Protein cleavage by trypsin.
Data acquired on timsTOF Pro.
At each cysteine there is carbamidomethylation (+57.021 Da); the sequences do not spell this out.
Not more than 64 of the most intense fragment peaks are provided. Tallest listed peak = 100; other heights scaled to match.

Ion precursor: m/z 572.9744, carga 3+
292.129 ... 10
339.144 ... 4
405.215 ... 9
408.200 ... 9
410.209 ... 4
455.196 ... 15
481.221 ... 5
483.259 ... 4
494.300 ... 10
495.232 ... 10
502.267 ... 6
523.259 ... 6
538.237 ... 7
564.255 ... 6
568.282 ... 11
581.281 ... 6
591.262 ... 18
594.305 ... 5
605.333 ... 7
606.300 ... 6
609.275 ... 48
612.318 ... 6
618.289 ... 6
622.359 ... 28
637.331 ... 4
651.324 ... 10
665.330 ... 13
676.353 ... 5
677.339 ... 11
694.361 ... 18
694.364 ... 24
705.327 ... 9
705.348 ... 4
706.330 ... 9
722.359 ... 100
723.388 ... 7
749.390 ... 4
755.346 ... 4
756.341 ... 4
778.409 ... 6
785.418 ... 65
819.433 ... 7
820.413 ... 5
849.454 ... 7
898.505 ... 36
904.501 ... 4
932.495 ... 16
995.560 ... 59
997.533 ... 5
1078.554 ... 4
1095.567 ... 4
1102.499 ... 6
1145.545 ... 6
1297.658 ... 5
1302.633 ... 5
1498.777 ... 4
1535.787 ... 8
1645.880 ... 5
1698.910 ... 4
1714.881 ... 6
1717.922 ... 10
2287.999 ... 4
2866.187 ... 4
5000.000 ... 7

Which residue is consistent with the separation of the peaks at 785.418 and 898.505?
Here the gap is 113.087, a match for leucine or isoleucine (L/I) with its residue mass of 113.084.

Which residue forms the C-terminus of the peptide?
Lysine (K)

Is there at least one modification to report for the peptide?
Negative.

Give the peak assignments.
494.30 is y4 | 622.36 is y5 +Q | 785.42 is y6 +Y | 898.51 is y7 +L | 995.56 is y8 +P | 1645.88 is y15 | 408.20 is b5 | 495.23 is b6 +S | 609.28 is b7 +N | 722.36 is b8 +L | 410.21 is b9^2+ +P | 932.50 is b10 +L | 1095.57 is b11 +Y | 612.32 is b12^2+ +Q | 605.33 is y5-NH3 | 591.26 is b7-H2O | 705.33 is b8-NH3 | 581.28 is a7 | 694.36 is a8 | 904.50 is a10 | 292.13 is YQ internal | 339.14 is HSN internal | 405.22 is LYQ internal | 455.20 is YQY internal | 502.27 is PLYQ internal | 665.33 is PLYQY internal

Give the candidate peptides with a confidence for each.
* AGAAHSNLPLYQYIAK - 0.99